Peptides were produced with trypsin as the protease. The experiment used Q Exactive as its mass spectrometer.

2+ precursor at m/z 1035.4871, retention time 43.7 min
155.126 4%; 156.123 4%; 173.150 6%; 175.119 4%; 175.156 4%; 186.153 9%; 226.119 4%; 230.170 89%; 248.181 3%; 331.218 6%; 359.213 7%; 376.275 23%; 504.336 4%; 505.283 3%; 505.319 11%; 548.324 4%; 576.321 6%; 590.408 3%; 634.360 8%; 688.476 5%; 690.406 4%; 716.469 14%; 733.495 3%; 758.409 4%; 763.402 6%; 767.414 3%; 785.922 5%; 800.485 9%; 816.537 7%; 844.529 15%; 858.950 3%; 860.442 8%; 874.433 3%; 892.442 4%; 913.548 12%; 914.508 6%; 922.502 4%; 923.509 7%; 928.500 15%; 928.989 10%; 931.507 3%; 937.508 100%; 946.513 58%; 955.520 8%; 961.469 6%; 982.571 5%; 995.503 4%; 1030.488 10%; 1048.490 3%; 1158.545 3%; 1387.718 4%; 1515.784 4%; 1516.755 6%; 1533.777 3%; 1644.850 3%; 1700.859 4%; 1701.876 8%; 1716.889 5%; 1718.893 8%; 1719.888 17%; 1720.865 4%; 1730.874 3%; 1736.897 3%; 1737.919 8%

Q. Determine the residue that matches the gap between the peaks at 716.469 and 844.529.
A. A gap of 128.060 fits glutamine (Q), residue mass 128.059.

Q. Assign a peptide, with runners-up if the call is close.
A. [TMT6plex]-EK[TMT6plex]QS[Phospho]S[Phospho]EEEEK[TMT6plex] (0.99)

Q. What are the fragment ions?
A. whole tag = 230.170; y1 = 376.275; b3 = 844.529; b2 = 716.469; b4-H3PO4 = 913.548; y2 = 505.319; y3 = 634.360; b1 = 359.213; a3 = 816.537; y4 = 763.402; a1 = 331.218; y6-H3PO4 = 961.469; a2 = 688.476; y5 = 892.442; y5-H2O = 874.433

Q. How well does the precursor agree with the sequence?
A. Compared with the calculated m/z (1035.4861), the error amounts to +1.0 ppm.

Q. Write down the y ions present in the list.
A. y1, y2, y3, y4 and y5.

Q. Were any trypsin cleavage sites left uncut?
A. Cleavage was missed after K2, for a total of 1.